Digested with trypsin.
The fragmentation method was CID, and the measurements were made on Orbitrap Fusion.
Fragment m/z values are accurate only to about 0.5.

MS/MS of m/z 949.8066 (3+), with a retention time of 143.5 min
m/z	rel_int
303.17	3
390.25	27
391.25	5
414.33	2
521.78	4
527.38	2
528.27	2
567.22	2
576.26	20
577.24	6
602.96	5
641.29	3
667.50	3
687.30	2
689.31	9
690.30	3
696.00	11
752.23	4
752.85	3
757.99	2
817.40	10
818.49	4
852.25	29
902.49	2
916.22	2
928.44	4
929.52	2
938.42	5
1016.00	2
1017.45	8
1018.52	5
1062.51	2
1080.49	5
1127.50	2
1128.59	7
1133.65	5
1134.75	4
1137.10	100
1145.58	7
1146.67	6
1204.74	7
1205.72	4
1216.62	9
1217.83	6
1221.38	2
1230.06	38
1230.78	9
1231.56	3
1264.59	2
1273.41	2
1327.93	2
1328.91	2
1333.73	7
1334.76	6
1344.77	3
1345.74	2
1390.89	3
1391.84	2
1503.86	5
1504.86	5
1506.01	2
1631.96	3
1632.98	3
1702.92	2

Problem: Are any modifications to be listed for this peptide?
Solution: Yes. The peptide carries the following: a TMT 6/10/11-plex tag on the N-terminus, carbamidomethylation on C6 and carbamidomethylation on C7.

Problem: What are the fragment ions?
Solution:
ion	m/z
b20^2	1230.06
b14^2	852.25
y3	390.25
y4	576.26
b11^2	696.00
y6	817.40
y10	1216.62
y5	689.31
y8	1017.45
b10	1333.73
y9	1145.58
y9-17	1128.59
b9	1204.74
y4 iso1	577.24
b10 iso1	1334.76
y9 iso1	1146.67
b12	1503.86
b8	1133.65
y3 iso1	391.25
b12 iso1	1504.86
y8 iso1	1018.52
y6 iso1	818.49
b9 iso1	1205.72
b8 iso1	1134.75
y7-18	928.44
y5 iso1	690.30
b4	641.29
b13	1631.96
y2	303.17
b13 iso1	1632.98
y11	1344.77
b3	527.38
b7	1062.51
b2	414.33
b17^2	1016.00
b6	902.49
b14	1702.92
y11 iso1	1345.74

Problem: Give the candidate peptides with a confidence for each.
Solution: (tmt)-LALNTC(cam)C(cam)AAEGLQAQAEQLWSQR [0.99]

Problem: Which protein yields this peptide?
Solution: Narbonolide/10-deoxymethynolide synthase PikA1 (PAPYR_8948, A0ABQ8U9J5), residues 7523 to 7545.

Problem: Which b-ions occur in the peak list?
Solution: b2, b3, b4, b6, b7, b8, b9, b10, b11, b12, b13, b14, b17 and b20.

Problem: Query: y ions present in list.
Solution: y2, y3, y4, y5, y6, y8, y9, y10 and y11.